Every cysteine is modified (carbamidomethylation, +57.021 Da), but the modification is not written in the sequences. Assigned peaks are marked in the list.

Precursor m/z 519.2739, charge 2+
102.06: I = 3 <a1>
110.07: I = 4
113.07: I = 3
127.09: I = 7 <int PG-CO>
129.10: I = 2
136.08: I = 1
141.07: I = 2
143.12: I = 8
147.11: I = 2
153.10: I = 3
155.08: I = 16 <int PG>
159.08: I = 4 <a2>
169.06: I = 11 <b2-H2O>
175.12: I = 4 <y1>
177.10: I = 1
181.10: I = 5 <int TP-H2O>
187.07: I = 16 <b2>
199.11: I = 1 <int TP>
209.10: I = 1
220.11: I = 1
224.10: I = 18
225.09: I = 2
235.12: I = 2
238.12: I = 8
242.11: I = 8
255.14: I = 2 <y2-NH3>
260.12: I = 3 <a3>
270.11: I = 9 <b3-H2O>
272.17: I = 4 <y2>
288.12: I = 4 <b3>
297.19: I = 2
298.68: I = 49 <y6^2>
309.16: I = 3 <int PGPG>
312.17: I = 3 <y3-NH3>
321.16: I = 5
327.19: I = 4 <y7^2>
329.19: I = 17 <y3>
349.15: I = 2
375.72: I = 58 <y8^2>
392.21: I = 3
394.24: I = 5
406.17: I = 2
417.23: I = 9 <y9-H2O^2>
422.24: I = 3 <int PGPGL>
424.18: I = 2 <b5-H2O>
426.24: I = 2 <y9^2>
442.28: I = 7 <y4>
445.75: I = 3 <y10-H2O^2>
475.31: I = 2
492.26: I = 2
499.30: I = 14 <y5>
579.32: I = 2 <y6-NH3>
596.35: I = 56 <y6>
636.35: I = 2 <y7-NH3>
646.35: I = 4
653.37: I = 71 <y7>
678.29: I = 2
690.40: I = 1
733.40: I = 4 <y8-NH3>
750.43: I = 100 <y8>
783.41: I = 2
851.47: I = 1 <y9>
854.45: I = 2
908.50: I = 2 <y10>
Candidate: EGTPGPGLGPR (prob. 0.99)
Modifications: none; Calculated monoisotopic mass: 1036.5302 Da; Precursor mass error: +3.0 ppm; Intensity explained: 84%; Bonds covered: 10 of 10; Protein match: Synaptopodin 2-like protein (SYNPO2L, Q9H987); Species: Homo sapiens; Stretches of unproven order: none

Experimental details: Sample species: Homo sapiens. The sample: clinical group: histologically normal; time: adult; material: heart; extract: basic reversed-phase peptide fractionation; method: basic reversed-phase fractionation, LTQ Orbitrap Velos; fraction: 11. Peptide fragmentation: HCD.